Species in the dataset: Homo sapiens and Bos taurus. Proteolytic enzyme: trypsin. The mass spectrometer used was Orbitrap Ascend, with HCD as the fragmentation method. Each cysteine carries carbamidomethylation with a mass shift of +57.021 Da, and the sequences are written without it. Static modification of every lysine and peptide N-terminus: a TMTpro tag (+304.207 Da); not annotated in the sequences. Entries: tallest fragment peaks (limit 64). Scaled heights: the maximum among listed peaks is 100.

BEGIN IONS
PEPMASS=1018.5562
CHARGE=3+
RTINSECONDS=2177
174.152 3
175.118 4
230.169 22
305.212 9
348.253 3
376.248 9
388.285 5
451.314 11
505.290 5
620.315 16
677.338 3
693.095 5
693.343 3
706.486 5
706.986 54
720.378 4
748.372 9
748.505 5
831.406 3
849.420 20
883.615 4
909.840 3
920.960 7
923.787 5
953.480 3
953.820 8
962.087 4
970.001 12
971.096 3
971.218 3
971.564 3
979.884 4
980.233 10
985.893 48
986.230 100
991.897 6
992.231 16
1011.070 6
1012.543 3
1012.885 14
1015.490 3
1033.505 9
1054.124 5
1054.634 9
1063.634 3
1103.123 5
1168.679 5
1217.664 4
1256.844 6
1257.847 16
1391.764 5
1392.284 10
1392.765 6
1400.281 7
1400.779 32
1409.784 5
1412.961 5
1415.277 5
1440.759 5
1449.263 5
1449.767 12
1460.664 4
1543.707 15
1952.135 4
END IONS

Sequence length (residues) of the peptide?
17 residues in total.

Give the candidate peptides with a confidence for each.
1. AEDGATPSPSNET(ph)PKKK (prob. 98%)

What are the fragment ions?
m/z 305.212: tag ion
m/z 348.253: a1
m/z 376.248: b1
m/z 451.314: y1
m/z 505.290: b2
m/z 620.315: b3
m/z 677.338: b4
m/z 706.986: y4++
m/z 720.378: a5
m/z 748.372: b5
m/z 748.505: y5-H3PO4++
m/z 831.406: b6-H2O
m/z 849.420: b6
m/z 883.615: y2
m/z 962.087: y9-H3PO4++
m/z 985.893: p-H3PO4+++
m/z 986.230: p-H3PO4+++ isotope
m/z 1011.070: y9++
m/z 1012.543: p-H2O+++
m/z 1012.885: p-NH3+++
m/z 1015.490: b8-H2O
m/z 1033.505: b8
m/z 1054.124: y11-H3PO4++
m/z 1054.634: y11-H3PO4++ isotope
m/z 1103.123: y11++
m/z 1168.679: y14-H3PO4++
m/z 1217.664: y14++
m/z 1412.961: y4
m/z 1460.664: b12
m/z 1543.707: b13-H3PO4

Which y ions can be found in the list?
y1, y2, y4, y9, y11 and y14.

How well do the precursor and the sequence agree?
Taking 1018.5602 as the calculated m/z, the error equals -3.9 ppm.